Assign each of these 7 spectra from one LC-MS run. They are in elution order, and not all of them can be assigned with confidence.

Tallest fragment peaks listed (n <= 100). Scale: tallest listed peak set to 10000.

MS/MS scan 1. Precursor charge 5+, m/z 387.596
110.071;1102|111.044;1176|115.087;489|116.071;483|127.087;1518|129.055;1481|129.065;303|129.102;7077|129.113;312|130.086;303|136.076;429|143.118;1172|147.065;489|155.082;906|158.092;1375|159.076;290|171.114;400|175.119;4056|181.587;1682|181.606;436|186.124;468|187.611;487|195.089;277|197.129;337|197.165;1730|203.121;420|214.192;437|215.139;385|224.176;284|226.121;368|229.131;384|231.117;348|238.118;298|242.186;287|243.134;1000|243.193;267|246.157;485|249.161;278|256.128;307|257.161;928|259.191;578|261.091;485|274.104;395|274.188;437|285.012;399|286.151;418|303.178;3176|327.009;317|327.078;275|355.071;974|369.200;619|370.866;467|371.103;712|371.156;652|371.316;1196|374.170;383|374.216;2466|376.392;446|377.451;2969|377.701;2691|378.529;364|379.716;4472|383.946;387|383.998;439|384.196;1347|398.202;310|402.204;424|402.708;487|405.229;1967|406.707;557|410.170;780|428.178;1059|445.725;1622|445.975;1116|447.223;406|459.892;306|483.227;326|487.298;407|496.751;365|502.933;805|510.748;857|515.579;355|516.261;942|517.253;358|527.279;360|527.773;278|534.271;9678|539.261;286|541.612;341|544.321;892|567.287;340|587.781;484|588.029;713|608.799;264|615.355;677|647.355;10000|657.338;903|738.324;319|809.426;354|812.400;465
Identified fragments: 175.119 = y1 | 246.157 = y2 | 303.178 = y3 | 374.216 = y4 | 187.611 = y4++ | 487.298 = y5 | 544.321 = y6 | 615.355 = y7 | 809.426 = y9 | 405.229 = y9++ | 502.933 = y16+++ | 155.082 = b2 | 256.128 = b3 | 428.178 = b5 | 483.227 = b16+++ | 158.092 = y1-NH3 | 229.131 = y2-NH3 | 286.151 = y3-NH3 | 238.118 = b3-H2O | 410.170 = b5-H2O | 127.087 = a2 | 383.998 = prec-H2O^5 | 384.196 = prec-NH3^5 | 274.104 = internal TGD | 371.156 = internal PTGD | 398.202 = internal DPGK | 110.071 = immonium H | 129.113 = immonium R
Peptide: GPTGDPGKN(+0.98)GDKGHAGLAGAR (80%)

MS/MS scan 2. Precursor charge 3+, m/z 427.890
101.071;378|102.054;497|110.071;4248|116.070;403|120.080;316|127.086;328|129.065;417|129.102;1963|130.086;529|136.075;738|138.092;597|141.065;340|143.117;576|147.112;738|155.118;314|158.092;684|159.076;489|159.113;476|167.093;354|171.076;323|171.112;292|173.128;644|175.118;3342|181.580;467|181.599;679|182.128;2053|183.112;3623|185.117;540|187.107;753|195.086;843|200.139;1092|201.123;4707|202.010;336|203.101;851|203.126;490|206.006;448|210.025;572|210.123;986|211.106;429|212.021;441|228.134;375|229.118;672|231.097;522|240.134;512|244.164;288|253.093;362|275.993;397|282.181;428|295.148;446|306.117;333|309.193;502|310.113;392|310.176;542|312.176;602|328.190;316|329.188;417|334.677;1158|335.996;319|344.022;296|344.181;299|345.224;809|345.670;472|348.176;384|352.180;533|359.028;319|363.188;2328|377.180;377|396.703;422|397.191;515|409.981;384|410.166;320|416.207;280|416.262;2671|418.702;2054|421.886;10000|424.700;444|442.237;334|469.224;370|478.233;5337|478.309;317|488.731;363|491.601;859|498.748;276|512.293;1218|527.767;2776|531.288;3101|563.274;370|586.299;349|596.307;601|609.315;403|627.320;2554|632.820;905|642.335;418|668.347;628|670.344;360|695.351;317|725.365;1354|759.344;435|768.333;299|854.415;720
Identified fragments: 175.118 = y1 | 345.224 = y3 | 416.262 = y4 | 531.288 = y5 | 668.347 = y6 | 334.677 = y6++ | 725.365 = y7 | 363.188 = y7++ | 854.415 = y8 | 478.233 = y9++ | 527.767 = y10++ | 352.180 = y10+++ | 228.134 = b2 | 469.224 = b9++ | 158.092 = y1-NH3 | 418.702 = y8-H2O++ | 210.123 = b2-H2O | 211.106 = b2-NH3 | 309.193 = b3-H2O | 310.176 = b3-NH3 | 596.307 = b6-H2O | 424.700 = b8-H2O++ | 488.731 = b10-H2O++ | 101.071 = a1 | 200.139 = a2 | 421.886 = prec-H2O+++ | 129.065 = internal AG | 143.117 = internal GL-CO | 167.093 = internal GH-CO | 171.112 = internal GL | 173.128 = internal VT-CO | 183.112 = internal VT-H2O | 195.086 = internal GH | 201.123 = internal VT | 203.101 = internal TE-CO | 231.097 = internal TE | 253.093 = internal HD | 310.113 = internal GHD | 102.054 = immonium E | 110.071 = immonium H
Peptide: QVVTEGHDAGLR (99%)

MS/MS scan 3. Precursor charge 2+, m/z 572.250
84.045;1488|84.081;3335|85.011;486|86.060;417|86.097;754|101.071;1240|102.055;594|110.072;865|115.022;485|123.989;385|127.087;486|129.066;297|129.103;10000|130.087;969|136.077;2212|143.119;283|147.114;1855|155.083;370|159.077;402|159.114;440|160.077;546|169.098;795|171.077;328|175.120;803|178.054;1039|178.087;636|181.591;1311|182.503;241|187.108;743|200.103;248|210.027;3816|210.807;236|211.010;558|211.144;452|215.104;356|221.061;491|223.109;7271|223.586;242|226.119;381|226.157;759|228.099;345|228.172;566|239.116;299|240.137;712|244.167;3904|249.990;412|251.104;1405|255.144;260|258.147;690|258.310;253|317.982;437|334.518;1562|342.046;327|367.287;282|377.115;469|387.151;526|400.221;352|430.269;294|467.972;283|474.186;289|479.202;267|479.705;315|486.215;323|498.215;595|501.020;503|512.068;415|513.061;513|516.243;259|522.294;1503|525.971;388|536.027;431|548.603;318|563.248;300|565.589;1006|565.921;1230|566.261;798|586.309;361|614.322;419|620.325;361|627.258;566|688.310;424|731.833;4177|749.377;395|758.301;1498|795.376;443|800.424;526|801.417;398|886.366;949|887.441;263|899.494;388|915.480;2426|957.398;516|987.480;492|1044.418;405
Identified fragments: 175.120 = y1 | 498.215 = y3 | 627.258 = y4 | 758.301 = y5 | 886.366 = y6 | 957.398 = y7 | 479.202 = y7++ | 1044.418 = y8 | 187.108 = b2 | 258.147 = b3 | 169.098 = b2-H2O | 240.137 = b3-H2O | 159.114 = a2 | 563.248 = prec-H2O++ | 84.045 = immonium E-H2O | 101.071 = immonium Q | 102.055 = immonium E | 136.077 = immonium Y | 479.705 = y7++ 13C
Peptide: VSAQMEYC(+57.02)R (90%)

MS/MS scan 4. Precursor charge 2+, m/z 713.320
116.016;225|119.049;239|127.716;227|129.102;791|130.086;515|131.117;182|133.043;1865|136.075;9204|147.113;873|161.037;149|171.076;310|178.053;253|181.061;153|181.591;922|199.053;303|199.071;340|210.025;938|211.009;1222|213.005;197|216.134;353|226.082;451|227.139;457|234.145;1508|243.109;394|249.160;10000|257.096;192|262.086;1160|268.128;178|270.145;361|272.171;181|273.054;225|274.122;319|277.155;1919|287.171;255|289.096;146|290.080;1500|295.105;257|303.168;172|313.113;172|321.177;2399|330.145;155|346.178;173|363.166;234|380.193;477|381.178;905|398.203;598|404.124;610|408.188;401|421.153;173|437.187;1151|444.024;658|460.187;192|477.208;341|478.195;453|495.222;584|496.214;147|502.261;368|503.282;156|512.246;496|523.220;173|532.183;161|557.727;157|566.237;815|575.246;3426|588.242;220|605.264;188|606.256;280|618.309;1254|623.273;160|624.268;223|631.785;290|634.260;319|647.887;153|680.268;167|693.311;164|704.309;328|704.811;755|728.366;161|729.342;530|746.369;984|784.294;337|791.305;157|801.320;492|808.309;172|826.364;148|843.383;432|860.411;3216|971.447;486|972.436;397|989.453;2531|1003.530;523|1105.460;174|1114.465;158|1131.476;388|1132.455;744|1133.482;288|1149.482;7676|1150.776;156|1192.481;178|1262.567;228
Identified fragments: 147.113 = y1 | 234.145 = y2 | 321.177 = y3 | 503.282 = y5 | 618.309 = y6 | 746.369 = y7 | 860.411 = y8 | 989.453 = y9 | 1149.482 = y10 | 575.246 = y10++ | 1262.567 = y11 | 631.785 = y11++ | 277.155 = b2 | 437.187 = b3 | 680.268 = b5 | 1105.460 = b9 | 129.102 = y1-H2O | 130.086 = y1-NH3 | 216.134 = y2-H2O | 303.168 = y3-H2O | 729.342 = y7-NH3 | 843.383 = y8-NH3 | 971.447 = y9-H2O | 972.436 = y9-NH3 | 1131.476 = y10-H2O | 1132.455 = y10-NH3 | 623.273 = y11-NH3++ | 791.305 = b6-NH3 | 249.160 = a2 | 704.309 = prec-H2O++ | 704.811 = prec-NH3++ | 243.109 = internal NQ | 262.086 = internal C(+57.02)E-CO | 270.145 = internal S(-18.01)IS | 274.122 = internal IC(+57.02) | 290.080 = internal C(+57.02)E | 295.105 = internal QDS(-18.01)-H2O | 313.113 = internal QDS(-18.01) | 404.124 = internal C(+57.02)EN | 532.183 = internal C(+57.02)ENQ | 133.043 = immonium C(cam) | 136.075 = immonium Y
Peptide: YIC(+57.02)ENQDS(-18.01)ISSK (55%); or YIC(+57.02)ENQD(-18.01)SISSK (30%)
The fragments leave the site open.

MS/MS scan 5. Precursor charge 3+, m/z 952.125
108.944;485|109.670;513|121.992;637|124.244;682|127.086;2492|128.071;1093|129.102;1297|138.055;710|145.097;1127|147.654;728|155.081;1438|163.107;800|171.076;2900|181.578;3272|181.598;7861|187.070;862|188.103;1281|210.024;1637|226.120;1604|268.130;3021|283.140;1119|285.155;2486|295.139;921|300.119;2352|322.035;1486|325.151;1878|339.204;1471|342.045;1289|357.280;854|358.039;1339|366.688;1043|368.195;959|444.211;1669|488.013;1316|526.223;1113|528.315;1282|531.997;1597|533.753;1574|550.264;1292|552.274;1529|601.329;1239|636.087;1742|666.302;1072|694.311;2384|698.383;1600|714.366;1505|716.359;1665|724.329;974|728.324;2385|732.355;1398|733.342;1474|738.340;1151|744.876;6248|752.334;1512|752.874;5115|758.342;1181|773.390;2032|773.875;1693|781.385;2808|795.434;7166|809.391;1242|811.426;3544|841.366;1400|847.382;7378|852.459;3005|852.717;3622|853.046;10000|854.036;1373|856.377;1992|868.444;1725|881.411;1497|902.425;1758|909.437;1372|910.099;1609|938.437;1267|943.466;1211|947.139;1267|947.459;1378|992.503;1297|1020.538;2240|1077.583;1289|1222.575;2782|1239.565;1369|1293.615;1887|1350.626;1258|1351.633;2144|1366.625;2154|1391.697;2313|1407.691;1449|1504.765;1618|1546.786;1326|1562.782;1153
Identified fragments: no assignments
Peptide: unassigned

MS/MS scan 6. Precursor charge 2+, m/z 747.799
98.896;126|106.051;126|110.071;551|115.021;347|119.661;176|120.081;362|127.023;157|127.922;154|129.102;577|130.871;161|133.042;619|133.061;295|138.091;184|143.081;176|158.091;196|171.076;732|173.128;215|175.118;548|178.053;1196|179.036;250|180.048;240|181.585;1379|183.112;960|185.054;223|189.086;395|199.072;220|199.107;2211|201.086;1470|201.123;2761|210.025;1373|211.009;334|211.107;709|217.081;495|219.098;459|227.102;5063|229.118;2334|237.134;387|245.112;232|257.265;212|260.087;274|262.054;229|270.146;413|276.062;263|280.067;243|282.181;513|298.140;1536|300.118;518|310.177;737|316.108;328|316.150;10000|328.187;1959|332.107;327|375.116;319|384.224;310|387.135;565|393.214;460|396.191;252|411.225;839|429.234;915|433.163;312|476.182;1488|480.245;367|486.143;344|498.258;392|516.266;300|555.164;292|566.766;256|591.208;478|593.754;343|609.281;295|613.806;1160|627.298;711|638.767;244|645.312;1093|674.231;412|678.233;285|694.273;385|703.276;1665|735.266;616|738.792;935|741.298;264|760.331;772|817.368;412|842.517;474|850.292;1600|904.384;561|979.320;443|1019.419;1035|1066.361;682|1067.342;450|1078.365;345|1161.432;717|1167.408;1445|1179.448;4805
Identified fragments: 219.098 = y2 | 316.150 = y3 | 476.182 = y4 | 591.208 = y5 | 678.233 = y6 | 735.266 = y7 | 850.292 = y8 | 979.320 = y9 | 1066.361 = y10 | 1167.408 = y11 | 229.118 = b2 | 328.187 = b3 | 429.234 = b4 | 516.266 = b5 | 645.312 = b6 | 760.331 = b7 | 817.368 = b8 | 904.384 = b9 | 1019.419 = b10 | 1179.448 = b11 | 201.086 = y2-H2O | 298.140 = y3-H2O | 211.107 = b2-H2O | 310.177 = b3-H2O | 411.225 = b4-H2O | 498.258 = b5-H2O | 627.298 = b6-H2O | 1161.432 = b11-H2O | 201.123 = a2 | 738.792 = prec-H2O++ | 171.076 = internal TS-H2O | 189.086 = internal TS | 199.072 = internal SE-H2O | 199.107 = internal PE-CO | 217.081 = internal SE | 227.102 = internal PE | 260.087 = internal DGS | 332.107 = internal SED | 375.116 = internal DGSD | 387.135 = internal C(+57.02)PE | 133.042 = immonium C(cam)
Peptide: EVVTSEDGSDC(+57.02)PEA (99%)

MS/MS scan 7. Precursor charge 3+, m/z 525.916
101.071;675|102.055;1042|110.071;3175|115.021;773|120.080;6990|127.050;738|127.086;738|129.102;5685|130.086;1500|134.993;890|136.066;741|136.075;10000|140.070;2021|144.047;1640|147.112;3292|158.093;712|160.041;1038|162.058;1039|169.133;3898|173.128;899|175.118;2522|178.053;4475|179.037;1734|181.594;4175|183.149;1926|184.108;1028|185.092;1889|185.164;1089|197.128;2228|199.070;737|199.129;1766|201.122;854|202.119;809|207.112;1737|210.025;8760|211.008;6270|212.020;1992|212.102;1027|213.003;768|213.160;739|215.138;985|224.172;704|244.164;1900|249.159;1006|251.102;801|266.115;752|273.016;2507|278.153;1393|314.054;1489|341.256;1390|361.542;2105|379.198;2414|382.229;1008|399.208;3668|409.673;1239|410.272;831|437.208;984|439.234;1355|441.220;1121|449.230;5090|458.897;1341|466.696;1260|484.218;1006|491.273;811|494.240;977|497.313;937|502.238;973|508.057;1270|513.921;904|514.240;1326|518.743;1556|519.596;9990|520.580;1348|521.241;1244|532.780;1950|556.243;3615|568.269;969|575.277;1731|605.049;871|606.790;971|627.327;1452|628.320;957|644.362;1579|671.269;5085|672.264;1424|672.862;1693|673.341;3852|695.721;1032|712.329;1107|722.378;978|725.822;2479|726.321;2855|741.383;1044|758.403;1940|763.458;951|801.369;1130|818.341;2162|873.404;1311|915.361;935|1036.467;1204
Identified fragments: 147.112 = y1 | 278.153 = y2 | 441.220 = y3 | 556.243 = y4 | 671.269 = y5 | 818.341 = y6 | 409.673 = y6++ | 466.696 = y7++ | 341.256 = b3 | 644.362 = b6 | 758.403 = b7 | 568.269 = b10++ | 129.102 = y1-H2O | 130.086 = y1-NH3 | 915.361 = y7-NH3 | 224.172 = b2-H2O | 410.272 = b4-H2O | 497.313 = b5-H2O | 249.159 = b5-H2O++ | 627.327 = b6-NH3 | 741.383 = b7-NH3 | 502.238 = b9-NH3++ | 102.055 = immonium E | 120.080 = immonium F | 136.075 = immonium Y
Peptide: KLVSSENFDDYMK (99%)

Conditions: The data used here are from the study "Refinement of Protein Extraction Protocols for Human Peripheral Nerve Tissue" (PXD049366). The specimen is from Homo sapiens. Conditions of this sample: material: sural nerve tissue, fresh frozen; extract: RIPA buffer then 8 M urea, Bullet Blender; dose: 600 µg tissue. Digestion enzyme: trypsin. Spectra were recorded on Orbitrap Eclipse using HCD fragmentation.